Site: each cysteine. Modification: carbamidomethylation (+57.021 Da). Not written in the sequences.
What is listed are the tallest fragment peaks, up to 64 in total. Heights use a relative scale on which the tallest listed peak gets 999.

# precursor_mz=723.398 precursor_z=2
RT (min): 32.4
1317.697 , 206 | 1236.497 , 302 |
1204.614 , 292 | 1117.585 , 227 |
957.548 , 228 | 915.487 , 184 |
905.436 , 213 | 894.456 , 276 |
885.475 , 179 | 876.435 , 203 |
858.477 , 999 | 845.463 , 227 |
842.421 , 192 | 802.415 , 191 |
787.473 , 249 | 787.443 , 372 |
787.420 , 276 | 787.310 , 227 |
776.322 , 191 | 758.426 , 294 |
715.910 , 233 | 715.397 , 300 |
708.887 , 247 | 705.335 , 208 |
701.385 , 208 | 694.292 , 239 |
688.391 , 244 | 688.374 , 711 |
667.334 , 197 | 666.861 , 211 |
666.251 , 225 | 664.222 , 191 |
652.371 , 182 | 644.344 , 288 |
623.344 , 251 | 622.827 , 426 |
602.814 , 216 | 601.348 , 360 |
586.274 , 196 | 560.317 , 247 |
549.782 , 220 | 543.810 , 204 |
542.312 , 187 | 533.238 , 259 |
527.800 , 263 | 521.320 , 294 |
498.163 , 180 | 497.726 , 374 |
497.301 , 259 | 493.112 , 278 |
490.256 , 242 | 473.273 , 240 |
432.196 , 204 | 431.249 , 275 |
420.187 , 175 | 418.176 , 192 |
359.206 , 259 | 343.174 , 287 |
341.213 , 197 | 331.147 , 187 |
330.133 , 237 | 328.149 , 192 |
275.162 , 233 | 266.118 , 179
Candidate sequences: {"KLSCVAVSGLANAR": 0.99}
Mods: only the fixed ones
Bond coverage: 9 of 13
Source protein: NAD(P)H-quinone oxidoreductase subunit I, chloroplastic (NEF87_001209, A0ABY6HR14)
Organism: Candidatus Lokiarchaeum
Precursor neutral mass: 1444.781 Da
Fragment matches:
- y6, 601.348
- y7, 688.374
- y8, 787.443
- y9, 858.477
- y10, 957.548
- y11, 1117.585
- y12, 1204.614
- y12 2+, 602.814
- y13, 1317.697
- b7, 758.426
- b8, 845.463
- b11 2+, 543.810
- y3-NH3, 343.174
- CVA internal, 331.147
- SCVA internal, 418.176

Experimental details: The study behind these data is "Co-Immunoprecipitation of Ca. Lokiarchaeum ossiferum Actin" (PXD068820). Sample species: Candidatus Lokiarchaeum ossiferum. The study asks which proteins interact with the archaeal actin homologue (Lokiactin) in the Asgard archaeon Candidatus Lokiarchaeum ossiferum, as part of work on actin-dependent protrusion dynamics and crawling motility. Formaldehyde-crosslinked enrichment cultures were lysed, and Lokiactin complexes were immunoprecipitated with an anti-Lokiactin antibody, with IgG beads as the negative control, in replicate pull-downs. Conditions of this sample: material: formaldehyde-crosslinked cell lysate; treatment: IgG beads (control); extract: immunoprecipitation, on-bead digest. Enzymatic digestion was performed using trypsin. What were the spectra measured on? timsTOF HT.